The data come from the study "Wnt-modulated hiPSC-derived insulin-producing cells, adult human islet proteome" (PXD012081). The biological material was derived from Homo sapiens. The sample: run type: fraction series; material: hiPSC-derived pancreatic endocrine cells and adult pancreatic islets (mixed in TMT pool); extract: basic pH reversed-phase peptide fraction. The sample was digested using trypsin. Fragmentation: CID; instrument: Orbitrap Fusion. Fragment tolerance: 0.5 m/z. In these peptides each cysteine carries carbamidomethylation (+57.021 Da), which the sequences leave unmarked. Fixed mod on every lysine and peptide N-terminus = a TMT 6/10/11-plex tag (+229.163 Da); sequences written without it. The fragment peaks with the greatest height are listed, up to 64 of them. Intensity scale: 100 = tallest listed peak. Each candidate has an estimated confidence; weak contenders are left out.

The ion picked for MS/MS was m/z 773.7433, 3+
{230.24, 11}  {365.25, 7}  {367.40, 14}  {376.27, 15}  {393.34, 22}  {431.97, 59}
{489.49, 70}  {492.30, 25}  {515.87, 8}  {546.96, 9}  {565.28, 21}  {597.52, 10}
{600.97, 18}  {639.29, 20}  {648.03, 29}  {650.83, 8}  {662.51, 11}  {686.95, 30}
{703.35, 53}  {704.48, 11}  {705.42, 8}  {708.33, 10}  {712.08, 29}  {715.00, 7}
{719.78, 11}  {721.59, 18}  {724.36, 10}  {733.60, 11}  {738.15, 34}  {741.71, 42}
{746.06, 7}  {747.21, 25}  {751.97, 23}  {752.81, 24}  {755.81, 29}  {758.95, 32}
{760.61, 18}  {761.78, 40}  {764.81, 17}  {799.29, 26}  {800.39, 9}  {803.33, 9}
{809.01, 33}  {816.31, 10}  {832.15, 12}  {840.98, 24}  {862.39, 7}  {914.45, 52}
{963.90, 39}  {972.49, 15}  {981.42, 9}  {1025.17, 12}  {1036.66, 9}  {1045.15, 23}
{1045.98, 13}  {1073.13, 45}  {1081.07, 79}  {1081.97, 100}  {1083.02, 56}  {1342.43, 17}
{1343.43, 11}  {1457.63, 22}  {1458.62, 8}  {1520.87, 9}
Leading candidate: YVFCPETTDDEKK
Assignment confidence: firm
Next best: n/a
PTMs: only the fixed ones
Formula: C95[13C]12H166N19[15N]3O32S
Calculated mass: 2318.2073 Da
Precursor error: +0.3 ppm
Intensity explained: 38%
Cleavages seen: 11 of 12
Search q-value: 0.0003
Precursor neutral mass: 2318.208 Da
Peak annotations:
a1: 365.25
y2++: 367.40
y1: 376.27
b1: 393.34
y3++: 431.97
y4++: 489.49
b2: 492.30
y5++: 546.96
y6++: 597.52
b3: 639.29
y7++: 648.03
y2: 733.60
y9-H2O++: 751.97
b4: 799.29
b4 isotope: 800.39
y10-H2O++: 832.15
y10++: 840.98
y3: 862.39
y11++: 914.45
y12++: 963.90
b12++: 972.49
b9: 1342.43
b9 isotope: 1343.43
b10: 1457.63
b10 isotope: 1458.62
y9: 1520.87